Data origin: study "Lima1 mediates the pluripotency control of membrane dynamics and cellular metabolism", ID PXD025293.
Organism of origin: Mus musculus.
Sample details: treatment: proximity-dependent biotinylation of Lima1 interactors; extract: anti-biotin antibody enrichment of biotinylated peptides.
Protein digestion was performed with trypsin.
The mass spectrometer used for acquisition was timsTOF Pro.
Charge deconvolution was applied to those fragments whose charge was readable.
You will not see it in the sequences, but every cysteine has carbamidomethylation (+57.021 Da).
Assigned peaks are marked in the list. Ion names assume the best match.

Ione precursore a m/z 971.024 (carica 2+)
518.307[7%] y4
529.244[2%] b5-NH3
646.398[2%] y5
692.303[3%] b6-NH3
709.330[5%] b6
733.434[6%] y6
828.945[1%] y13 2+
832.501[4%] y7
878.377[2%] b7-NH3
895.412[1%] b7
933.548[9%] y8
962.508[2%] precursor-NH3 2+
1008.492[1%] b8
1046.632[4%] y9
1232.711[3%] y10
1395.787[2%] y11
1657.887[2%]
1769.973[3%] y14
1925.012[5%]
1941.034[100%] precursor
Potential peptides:
#1 GNIFNYWITVSKPVFR - near certain
Molecular formula: C94H137N23O22 | Monoisotopic mass: 1940.0309 Da | Backbone bonds with an ion: 10 of 15 | Protein's organism: Mus musculus | Precursor neutral mass: 1940.033 Da | Order taken from the database: G1-N2, F4-N5, P13-R16